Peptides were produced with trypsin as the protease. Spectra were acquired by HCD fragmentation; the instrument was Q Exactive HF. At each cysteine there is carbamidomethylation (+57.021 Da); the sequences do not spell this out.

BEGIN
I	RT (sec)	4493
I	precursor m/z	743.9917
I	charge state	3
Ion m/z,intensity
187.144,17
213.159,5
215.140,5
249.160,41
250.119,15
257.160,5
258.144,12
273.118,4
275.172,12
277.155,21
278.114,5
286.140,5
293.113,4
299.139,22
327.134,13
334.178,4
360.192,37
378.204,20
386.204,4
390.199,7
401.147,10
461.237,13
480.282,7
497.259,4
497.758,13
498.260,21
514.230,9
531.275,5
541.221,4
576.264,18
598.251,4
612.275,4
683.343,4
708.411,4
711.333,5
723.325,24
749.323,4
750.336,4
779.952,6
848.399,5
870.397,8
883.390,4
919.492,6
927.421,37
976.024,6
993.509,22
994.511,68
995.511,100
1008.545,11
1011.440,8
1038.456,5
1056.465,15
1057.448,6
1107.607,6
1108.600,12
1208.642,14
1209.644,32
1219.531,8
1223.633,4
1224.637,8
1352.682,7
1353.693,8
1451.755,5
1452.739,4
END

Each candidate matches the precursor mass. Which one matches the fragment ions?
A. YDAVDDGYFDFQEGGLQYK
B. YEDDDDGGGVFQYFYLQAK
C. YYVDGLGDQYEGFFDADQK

The answer is C, YYVDGLGDQYEGFFDADQK. Counting the matched b and y ions gives 0 for A, 1 for B and 15 for C.

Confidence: firm, 99%
Fragment ions:
257.160,y2-H2O
258.144,y2-NH3
275.172,y2
286.140,int(DGL)
299.139,a2
327.134,b2
390.199,y3
461.237,y4
541.221,b4
576.264,y5
598.251,b5
683.343,a6
711.333,b6
723.325,y6
750.336,b7-H2O
870.397,y7
883.390,b8
927.421,y8
1011.440,b9
1038.456,y9-H2O
1056.465,y9
1219.531,y10